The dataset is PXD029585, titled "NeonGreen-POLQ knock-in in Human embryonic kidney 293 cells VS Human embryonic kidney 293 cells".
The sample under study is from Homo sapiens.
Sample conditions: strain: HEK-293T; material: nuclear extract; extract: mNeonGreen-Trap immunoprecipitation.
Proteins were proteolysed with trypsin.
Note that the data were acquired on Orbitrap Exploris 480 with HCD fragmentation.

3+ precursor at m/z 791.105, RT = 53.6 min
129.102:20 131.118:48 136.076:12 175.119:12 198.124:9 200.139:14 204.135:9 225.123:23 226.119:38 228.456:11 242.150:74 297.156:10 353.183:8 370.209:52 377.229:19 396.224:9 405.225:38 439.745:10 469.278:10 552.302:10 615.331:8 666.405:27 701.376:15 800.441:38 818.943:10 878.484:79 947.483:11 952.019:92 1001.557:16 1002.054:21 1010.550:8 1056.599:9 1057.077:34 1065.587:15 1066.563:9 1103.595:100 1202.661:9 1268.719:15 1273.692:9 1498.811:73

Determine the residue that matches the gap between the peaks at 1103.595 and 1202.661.
Delta = 99.066; match: valine (V) (residue mass 99.068).

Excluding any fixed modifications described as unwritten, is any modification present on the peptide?
No, none.

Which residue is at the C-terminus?
Arginine (R)

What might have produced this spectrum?
LQQVPGLHPQAVPQPDVALHAR, near certain

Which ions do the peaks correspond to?
| m/z | ion |
|---|---|
| 175.119 | y(1) |
| 198.124 | int(PQ-CO) |
| 225.123 | b(2)-NH3 |
| 226.119 | int(PQ) |
| 242.150 | b(2) |
| 297.156 | int(PQA) |
| 353.183 | b(3)-NH3 |
| 370.209 | b(3) |
| 396.224 | int(PQAV) |
| 405.225 | int(PGLH) |
| 439.745 | y(8)²⁺ |
| 469.278 | b(4) |
| 552.302 | y(10)²⁺ |
| 666.405 | y(6) |
| 701.376 | y(13)²⁺ |
| 878.484 | y(8) |
| 952.019 | y(18)²⁺ |
| 1001.557 | y(19)²⁺ |
| 1002.054 | y(19)²⁺ isotope |
| 1057.077 | y(20)-NH3²⁺ |
| 1065.587 | y(20)²⁺ |
| 1103.595 | y(10) |
| 1202.661 | y(11) |
| 1268.719 | b(12) |
| 1273.692 | y(12) |
| 1498.811 | y(14) |

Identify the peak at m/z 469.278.
That's b(4) at m/z 469.278, in other words the first 4 residues (LQQV), charge 1+.